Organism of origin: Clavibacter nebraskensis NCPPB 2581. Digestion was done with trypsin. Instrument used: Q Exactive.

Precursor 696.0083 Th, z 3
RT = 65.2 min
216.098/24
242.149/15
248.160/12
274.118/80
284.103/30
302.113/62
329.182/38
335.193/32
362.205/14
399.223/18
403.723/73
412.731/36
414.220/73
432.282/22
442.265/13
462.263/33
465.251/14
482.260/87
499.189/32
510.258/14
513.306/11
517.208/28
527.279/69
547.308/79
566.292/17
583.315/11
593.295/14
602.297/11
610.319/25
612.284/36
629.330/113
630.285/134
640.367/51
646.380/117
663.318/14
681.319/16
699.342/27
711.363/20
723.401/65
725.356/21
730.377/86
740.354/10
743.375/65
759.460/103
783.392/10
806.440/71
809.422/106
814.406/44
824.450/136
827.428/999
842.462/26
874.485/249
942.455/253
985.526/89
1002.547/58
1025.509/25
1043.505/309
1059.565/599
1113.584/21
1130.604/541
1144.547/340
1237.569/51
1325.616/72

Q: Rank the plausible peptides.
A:
1. DWSQLLAQTTDPTFFTSK (0.99)

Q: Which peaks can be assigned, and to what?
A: y3 = 335.193, y4 = 482.260, y5 = 629.330, y6 = 730.377, y7 = 827.428, y7²⁺ = 414.220, b2 = 302.113, b4 = 517.208, b5 = 630.285, b6 = 743.375, b7 = 814.406, b8 = 942.455, b9 = 1043.505, b10 = 1144.547, y7-H2O = 809.422, y12-H2O = 1325.616, y12-H2O²⁺ = 663.318, b2-H2O = 284.103, b4-H2O = 499.189, b5-H2O = 612.284, b6-H2O = 725.356, b9-H2O = 1025.509, a2 = 274.118, a5 = 602.297, internal SQ = 216.098, internal QL = 242.149, internal SQL = 329.182, internal SQLL = 442.265, internal PTFFTS = 681.319

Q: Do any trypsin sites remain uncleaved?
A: Missed sites: 0.

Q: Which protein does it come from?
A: Conserved membrane protein (CMN_02285, A0AAI9EL71), residues 147 to 164.